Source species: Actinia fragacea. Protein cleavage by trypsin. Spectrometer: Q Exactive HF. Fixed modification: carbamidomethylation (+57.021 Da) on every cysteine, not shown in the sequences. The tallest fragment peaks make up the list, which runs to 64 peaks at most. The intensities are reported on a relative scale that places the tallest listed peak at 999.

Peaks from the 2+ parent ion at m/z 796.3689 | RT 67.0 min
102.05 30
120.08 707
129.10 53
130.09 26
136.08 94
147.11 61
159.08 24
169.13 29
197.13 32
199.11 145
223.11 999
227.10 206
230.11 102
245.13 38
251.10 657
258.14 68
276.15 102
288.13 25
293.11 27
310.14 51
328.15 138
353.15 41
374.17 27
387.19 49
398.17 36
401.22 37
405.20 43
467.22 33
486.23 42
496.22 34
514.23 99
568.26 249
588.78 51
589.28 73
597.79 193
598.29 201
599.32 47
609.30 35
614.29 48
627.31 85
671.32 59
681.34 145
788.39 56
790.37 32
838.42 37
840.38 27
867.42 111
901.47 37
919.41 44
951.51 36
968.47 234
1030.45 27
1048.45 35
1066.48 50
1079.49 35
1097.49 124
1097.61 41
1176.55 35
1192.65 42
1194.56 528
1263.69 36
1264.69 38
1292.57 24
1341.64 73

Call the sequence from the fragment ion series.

Precursor at m/z 796.3689 and 2+, hence neutral mass 1590.723 Da.

y series | from C-terminus | start H2O + H+ (19.018):
y1 147.11: +128.09 = K
y2 276.15: +129.04 = E
y3 405.20: +129.05 = E
y4 568.26: +163.06 = Y
y5 681.34: +113.08 = L/I
y6 867.42: +186.08 = W
y7 968.47: +101.05 = T
y9 1194.56: +226.09 = tentatively E + P, order unknown
y10 1341.64: +147.08 = F
From the last y ion to the whole peptide (MH+): 250.09 = tentatively S + Y, order unknown

Series: b; read from: N-terminus; start: a proton (1.007):
b2 251.10: +250.09 = tentatively S + Y, order unknown
b3 398.17: +147.07 = F

Together the steps give [250.09 Da]F[226.09 Da]TWLYEEK, with each open stretch written as its mass. Each L may be isoleucine.

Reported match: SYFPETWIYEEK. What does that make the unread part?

SY weighs 250.095, for the gap of 250.09.
PE weighs 226.095, for the gap of 226.09.
Calculated mass 1590.724 Da; observed 1590.723 Da.

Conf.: near certain
Fragment assignments: {"147.11": "y1", "276.15": "y2", "405.20": "y3", "568.26": "y4", "681.34": "y5", "867.42": "y6", "968.47": "y7", "1194.56": "y9", "597.79": "y9++", "1341.64": "y10", "671.32": "y10++", "251.10": "b2", "398.17": "b3", "129.10": "y1-H2O", "130.09": "y1-NH3", "258.14": "y2-H2O", "387.19": "y3-H2O", "1079.49": "y8-H2O", "1176.55": "y9-H2O", "588.78": "y9-H2O++", "223.11": "a2", "199.11": "internal PE-CO", "227.10": "internal PE", "245.13": "internal FP", "288.13": "internal TW", "293.11": "internal YE", "310.14": "internal PET-H2O", "328.15": "internal PET", "374.17": "internal FPE", "401.22": "internal TWI", "514.23": "internal PETW", "627.31": "internal PETWI", "790.37": "internal PETWIY", "102.05": "Imm-E", "120.08": "Imm-F", "136.08": "Imm-Y", "589.28": "y9-H2O++ isotope", "598.29": "y9++ isotope"}